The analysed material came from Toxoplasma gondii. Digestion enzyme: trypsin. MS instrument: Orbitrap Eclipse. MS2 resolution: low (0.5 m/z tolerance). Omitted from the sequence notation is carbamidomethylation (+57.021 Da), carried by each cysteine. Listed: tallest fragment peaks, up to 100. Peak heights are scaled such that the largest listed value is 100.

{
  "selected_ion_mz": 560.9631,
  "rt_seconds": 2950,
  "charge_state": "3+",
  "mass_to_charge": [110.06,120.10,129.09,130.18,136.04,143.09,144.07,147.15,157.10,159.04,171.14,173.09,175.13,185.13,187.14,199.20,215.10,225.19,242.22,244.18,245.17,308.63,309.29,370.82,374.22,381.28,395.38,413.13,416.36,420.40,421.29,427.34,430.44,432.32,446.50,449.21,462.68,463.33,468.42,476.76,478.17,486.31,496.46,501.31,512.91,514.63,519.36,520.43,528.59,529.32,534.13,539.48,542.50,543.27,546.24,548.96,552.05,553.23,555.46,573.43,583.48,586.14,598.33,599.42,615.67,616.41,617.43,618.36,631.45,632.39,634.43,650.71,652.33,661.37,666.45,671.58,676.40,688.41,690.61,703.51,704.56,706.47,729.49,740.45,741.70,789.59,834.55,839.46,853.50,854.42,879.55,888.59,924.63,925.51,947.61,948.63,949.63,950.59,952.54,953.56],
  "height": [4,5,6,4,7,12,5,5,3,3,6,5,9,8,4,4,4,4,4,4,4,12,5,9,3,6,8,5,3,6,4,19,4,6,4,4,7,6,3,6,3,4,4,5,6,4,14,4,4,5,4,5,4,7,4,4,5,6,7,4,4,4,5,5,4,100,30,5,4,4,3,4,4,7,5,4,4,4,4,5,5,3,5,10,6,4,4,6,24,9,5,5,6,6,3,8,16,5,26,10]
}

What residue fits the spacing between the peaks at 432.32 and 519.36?
Gap 87.04: serine (S), residue mass 87.03.

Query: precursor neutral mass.
Applying (m/z − 1.00728) × 3 yields 1679.867 Da.

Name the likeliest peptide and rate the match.
- LPDHVSGM(ox)VLPSVSAR [99%]

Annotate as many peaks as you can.
175.13 = y1+ | 432.32 = y4+ | 519.36 = y5+ | 616.41 = y6+ | 308.63 = y6++ | 729.49 = y7+ | 463.33 = b4+ | 706.47 = b7+ | 853.50 = b8+ | 427.34 = b8++ | 952.54 = b9+ | 501.31 = y5-H2O+ | 688.41 = b7-H2O+ | 110.06 = immonium H | 520.43 = y5+ isotope | 617.43 = y6+ isotope | 854.42 = b8+ isotope | 953.56 = b9+ isotope